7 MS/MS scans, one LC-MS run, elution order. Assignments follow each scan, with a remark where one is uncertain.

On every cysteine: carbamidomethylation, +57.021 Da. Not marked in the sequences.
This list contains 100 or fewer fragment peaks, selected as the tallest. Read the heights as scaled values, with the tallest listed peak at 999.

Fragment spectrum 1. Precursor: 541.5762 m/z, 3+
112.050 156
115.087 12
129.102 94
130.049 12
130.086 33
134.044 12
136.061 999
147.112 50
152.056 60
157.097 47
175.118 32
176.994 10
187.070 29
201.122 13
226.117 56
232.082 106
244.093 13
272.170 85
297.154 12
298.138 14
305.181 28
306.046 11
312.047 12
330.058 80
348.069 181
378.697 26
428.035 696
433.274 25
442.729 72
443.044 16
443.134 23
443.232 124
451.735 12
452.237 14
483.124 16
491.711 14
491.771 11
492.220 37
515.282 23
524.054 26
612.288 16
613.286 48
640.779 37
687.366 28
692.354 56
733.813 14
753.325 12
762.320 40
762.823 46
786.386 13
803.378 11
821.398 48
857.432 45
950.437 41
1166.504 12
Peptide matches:
* VGGEGGSEEEGSDKSAK (prob. 40%)
Assignments:
a2 129.10
y1-NH3 130.09
y1 147.11
b2 157.10
y2-NH3 201.12
y3 305.18
y4 433.27
y13++ 640.78
y7 692.35
y15++ 733.81
y16-H2O++ 753.33
y16++ 762.32
y16++ iso1 762.82
y8-H2O 803.38
y8 821.40
y9 950.44
y11 1166.50

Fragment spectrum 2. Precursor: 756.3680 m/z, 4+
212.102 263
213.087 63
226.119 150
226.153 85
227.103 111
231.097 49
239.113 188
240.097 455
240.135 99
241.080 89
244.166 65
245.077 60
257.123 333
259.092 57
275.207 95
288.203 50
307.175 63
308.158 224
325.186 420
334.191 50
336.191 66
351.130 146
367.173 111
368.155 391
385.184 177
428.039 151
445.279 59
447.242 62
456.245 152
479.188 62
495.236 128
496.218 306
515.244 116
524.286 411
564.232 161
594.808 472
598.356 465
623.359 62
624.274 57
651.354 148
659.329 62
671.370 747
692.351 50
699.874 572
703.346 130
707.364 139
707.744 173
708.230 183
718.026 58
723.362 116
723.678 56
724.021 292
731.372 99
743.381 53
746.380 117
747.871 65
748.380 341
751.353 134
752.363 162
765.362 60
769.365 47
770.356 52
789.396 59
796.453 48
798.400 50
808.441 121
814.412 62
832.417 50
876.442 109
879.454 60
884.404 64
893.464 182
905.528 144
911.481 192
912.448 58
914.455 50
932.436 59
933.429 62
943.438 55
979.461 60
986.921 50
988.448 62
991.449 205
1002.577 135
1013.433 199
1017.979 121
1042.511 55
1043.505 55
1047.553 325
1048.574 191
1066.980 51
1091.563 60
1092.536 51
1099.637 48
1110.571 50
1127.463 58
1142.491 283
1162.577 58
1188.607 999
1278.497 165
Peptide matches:
* QQQQQQQQQQQQGHKDPAAHPEGQLK via the M+1 peak (prob. 20%)
* QQQQQQQQ(deam)QQQQGHKDPAAHPEGQLK (prob. 15%)
* QQQQQQQQQ(deam)QQQGHKDPAAHPEGQLK (prob. 10%)
* QQQQQQQ(deam)QQQQQGHKDPAAHPEGQLK (prob. 10%)
Assignments (first sequence):
b2-H2O 239.11
b2-NH3 240.10
int(PAA) 240.14
b2 257.12
y6++ 336.19
b3-H2O 367.17
b3-NH3 368.16
b3 385.18
y4 445.28
b4-H2O 495.24
b4-NH3 496.22
y10++ 524.29
b5-NH3 624.27
y6 671.37
b6-H2O 751.35
b6-H2O iso1 752.36
b6 769.37
y15-NH3++ 798.40
y7 808.44
y8 879.45
b16-NH3++ 979.46
y10 1047.55
y11 1162.58

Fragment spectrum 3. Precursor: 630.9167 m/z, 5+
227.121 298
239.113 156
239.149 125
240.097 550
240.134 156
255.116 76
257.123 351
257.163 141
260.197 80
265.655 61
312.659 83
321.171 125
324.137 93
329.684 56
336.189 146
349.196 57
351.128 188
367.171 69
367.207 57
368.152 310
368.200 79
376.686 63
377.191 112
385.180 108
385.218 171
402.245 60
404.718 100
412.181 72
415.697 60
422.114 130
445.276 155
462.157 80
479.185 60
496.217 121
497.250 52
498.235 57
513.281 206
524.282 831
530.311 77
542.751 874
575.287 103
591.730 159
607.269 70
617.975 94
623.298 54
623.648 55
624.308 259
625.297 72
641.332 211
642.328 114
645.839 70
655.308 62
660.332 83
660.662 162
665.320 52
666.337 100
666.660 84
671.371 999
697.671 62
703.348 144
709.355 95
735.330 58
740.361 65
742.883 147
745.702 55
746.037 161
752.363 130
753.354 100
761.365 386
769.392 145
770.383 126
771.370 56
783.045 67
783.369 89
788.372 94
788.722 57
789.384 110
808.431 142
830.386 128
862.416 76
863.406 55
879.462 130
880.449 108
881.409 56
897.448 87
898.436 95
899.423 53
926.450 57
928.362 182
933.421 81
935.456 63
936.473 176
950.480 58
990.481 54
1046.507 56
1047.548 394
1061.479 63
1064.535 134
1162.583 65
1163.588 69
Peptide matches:
* KQQQQQQQQQQQQGHKDPAAHPEGQLK via the M+1 peak (prob. 30%)
* KQQQQQQ(deam)QQQQQQGHKDPAAHPEGQLK (prob. 10%)
* KQQQQQQQQQQ(deam)QQGHKDPAAHPEGQLK (prob. 10%)
* KQQQQQ(deam)QQQQQQQGHKDPAAHPEGQLK (prob. 10%)
Assignments (first sequence):
b2-H2O 239.15
b2-NH3 240.13
int(QQ) 257.12
b2 257.16
y2 260.20
b5-NH3++ 312.66
b5++ 321.17
y6++ 336.19
b3-H2O 367.21
b6-NH3++ 376.69
int(PAAH) 377.19
int(QQQ) 385.18
b3 385.22
y7++ 404.72
int(PEGQ) 412.18
y4 445.28
b4 513.28
y10++ 524.28
y17+++ 623.65
b5-NH3 624.31
b5 641.33
y12++ 645.84
y18+++ 666.34
y6 671.37
y14++ 742.88
b6-NH3 752.36
b6 769.39
y7 808.43
y16-NH3++ 862.42
y8 879.46
b7 897.45
y17-NH3++ 926.45
y18-NH3++ 990.48
y10 1047.55
y11 1162.58
y11 iso1 1163.59

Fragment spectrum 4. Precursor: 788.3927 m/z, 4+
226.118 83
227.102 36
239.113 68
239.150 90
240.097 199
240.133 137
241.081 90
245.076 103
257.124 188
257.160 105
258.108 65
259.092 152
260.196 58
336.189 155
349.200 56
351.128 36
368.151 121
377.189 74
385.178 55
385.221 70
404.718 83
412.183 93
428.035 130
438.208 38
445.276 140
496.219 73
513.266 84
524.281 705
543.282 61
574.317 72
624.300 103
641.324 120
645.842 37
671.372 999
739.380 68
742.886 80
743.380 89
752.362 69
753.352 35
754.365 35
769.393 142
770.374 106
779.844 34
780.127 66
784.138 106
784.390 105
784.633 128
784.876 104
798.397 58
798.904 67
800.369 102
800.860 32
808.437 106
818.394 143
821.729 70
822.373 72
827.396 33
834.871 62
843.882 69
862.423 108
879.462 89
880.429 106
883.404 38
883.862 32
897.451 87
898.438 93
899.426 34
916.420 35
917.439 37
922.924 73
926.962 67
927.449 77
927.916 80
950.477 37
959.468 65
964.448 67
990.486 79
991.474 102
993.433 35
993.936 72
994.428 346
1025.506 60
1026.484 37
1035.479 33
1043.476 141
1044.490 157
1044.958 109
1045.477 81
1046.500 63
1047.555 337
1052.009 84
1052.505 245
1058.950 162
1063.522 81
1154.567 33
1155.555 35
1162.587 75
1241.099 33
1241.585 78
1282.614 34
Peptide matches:
* KQQQQQQQQ(deam)QQQQGHKDPAAHPEGQLK (prob. 50%)
* KQQQQQQQQQ(deam)QQQGHKDPAAHPEGQLK (prob. 25%)
Assignments (first sequence):
int(PE) 227.10
b2-H2O 239.15
b2-NH3 240.13
int(QQ) 257.12
b2 257.16
int(QQ(deam)) 258.11
y2 260.20
y6++ 336.19
int(PAAH) 377.19
b3 385.22
y7++ 404.72
int(PEGQ) 412.18
int(GHKD) 438.21
y4 445.28
b8++ 513.27
y10++ 524.28
y5 574.32
y12++ 645.84
y6 671.37
y14++ 742.89
b6-NH3 752.36
b6 769.39
parent-NH3++++ 784.14
parent-NH3++++ iso1 784.39
y15-NH3++ 798.40
y15-NH3++ iso1 798.90
y7 808.44
b21+++ 827.40
y8 879.46
b7-NH3 880.43
b7 897.45
b25+++ 964.45
y18-NH3++ 990.49
b8 1025.51
y10 1047.56
b17++ 1052.51
y19++ 1063.52
b9 1154.57
y11 1162.59
b10 1282.61

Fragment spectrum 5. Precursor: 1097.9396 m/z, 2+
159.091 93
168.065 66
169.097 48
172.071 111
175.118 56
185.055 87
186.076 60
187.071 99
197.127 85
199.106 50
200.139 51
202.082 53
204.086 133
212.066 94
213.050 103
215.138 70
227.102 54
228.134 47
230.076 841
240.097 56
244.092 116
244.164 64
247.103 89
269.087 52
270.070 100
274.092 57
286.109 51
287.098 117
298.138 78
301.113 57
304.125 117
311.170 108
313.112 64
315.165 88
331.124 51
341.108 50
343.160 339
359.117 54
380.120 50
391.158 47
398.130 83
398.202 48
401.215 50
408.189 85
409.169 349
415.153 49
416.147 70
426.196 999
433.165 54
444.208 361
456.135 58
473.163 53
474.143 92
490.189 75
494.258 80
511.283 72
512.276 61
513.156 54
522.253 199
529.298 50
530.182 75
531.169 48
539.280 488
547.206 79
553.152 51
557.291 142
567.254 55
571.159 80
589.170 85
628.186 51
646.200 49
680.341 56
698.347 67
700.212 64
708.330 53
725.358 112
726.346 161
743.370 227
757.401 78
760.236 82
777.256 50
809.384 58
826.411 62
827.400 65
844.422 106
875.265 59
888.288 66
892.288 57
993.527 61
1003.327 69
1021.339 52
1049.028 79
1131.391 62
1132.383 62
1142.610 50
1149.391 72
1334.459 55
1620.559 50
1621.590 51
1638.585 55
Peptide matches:
* DNLTLWTSDQQDDDGGEGNN via the M+1 peak (prob. 65%)
* DNLTLWTSDQQ(deam)DDDGGEGNN (prob. 15%)
* DNLTLWTSDQ(deam)QDDDGGEGNN (prob. 10%)
Assignments (first sequence):
imm(W) 159.09
int(GN) 172.07
int(GE) 187.07
int(LT-H2O) 197.13
int(NL-CO) 200.14
a2 202.08
b2-H2O 212.07
b2-NH3 213.05
int(LT) 215.14
int(NL) 228.13
b2 230.08
int(DQ) 244.09
y2 247.10
y3-NH3 287.10
int(EGN) 301.11
y3 304.13
int(SDQ-H2O) 313.11
a3 315.17
int(SDQ) 331.12
b3 343.16
int(QDD) 359.12
int(TLW) 401.22
y4-H2O 415.15
b4-H2O 426.20
y4 433.17
b4 444.21
y5-NH3 473.16
int(QDDD) 474.14
y5 490.19
a5 529.30
y6-NH3 530.18
b5-H2O 539.28
y6 547.21
b5 557.29
b6-H2O 725.36
b6-NH3 726.35
b6 743.37
y8-NH3 760.24
y8 777.26
b7-H2O 826.41
b7-NH3 827.40
b7 844.42
y9-NH3 875.27
y9 892.29
y10-NH3 1003.33
y11-NH3 1131.39
y15-NH3 1620.56

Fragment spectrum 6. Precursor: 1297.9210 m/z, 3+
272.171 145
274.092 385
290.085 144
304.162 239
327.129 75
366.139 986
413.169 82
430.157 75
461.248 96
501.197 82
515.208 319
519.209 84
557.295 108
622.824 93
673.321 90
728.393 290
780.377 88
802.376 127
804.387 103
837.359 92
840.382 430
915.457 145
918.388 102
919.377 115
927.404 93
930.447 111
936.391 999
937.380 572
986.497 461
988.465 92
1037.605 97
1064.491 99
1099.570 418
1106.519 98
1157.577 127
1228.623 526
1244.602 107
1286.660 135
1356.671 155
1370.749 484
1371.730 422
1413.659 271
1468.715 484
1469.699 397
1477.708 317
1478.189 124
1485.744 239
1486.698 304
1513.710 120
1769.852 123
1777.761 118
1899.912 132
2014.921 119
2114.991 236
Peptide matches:
* KLAGDMGELALEGAEGQ(deam)VEGSAPDKEAGNQPQSSDGTASS via the M+2 peak (prob. 60%)
* KLAGDMGELALEGAEGQVEGSAPDKEAGN(deam)QPQSSDGTASS via the M+2 peak (prob. 25%)
Assignments (first sequence):
int(PQSSD) 515.21
y6-H2O 519.21
b7 673.32
b8 802.38
b9 915.46
y10-H2O 918.39
y10-NH3 919.38
y10 936.39
b10 986.50
b11 1099.57
b23++ 1106.52
b12 1228.62
b14 1356.67
b29++ 1413.66
b15-NH3 1468.72
b30++ 1477.71
b15 1485.74
b19 1899.91
b22 2114.99

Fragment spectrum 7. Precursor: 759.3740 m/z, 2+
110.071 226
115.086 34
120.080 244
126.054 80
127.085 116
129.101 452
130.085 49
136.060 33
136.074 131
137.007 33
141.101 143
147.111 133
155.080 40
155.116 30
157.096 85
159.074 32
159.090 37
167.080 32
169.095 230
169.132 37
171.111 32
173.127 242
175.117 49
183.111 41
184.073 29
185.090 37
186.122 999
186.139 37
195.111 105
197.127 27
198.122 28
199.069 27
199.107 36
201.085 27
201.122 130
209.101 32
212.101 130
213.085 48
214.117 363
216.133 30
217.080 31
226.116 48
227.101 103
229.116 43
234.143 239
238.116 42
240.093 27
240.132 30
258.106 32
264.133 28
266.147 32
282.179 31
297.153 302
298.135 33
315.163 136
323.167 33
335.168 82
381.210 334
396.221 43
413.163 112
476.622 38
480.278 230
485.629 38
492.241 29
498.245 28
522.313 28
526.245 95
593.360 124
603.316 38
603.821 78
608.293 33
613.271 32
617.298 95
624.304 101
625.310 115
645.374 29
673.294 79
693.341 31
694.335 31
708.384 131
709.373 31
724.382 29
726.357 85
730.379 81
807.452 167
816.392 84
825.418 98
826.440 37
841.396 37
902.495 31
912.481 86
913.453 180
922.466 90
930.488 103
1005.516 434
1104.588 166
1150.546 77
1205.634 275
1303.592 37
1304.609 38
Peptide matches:
* NVTVT(ph)DVDIVFSK via the M+1 peak (prob. 99%)
Mods: phosphorylation on T5
Assignments:
imm(F) 120.08
y1-H2O 129.10
y1-NH3 130.09
y1 147.11
int(VT-CO) 173.13
int(VT-H2O) 183.11
a2 186.12
int(VT) 201.12
b2 214.12
y2-H2O 216.13
int(DI) 229.12
y2 234.14
b3-H2O 297.15
b3-NH3 298.14
b3 315.16
y3 381.21
b4-H2O 396.22
y4 480.28
y5 593.36
y11-H3PO4++ 603.32
y11-H3PO4++ iso1 603.82
y6 708.38
y7 807.45
y9-H3PO4 1005.52
y10-H3PO4 1104.59
y11-H3PO4 1205.63

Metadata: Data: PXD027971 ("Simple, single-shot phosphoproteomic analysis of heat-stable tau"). Species listed for the study: Macaca mulatta and Rattus norvegicus. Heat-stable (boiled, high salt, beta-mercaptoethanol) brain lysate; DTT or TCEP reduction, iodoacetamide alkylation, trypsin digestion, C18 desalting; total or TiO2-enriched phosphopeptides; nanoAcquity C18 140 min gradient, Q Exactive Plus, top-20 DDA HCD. Sample conditions: material: dorsolateral prefrontal cortex; time: 19.5 years of age; age group: aged, low tau phosphorylation; extract: heat-stable fraction, TiO2 phosphopeptide enrichment. Digestion of the proteins employed trypsin.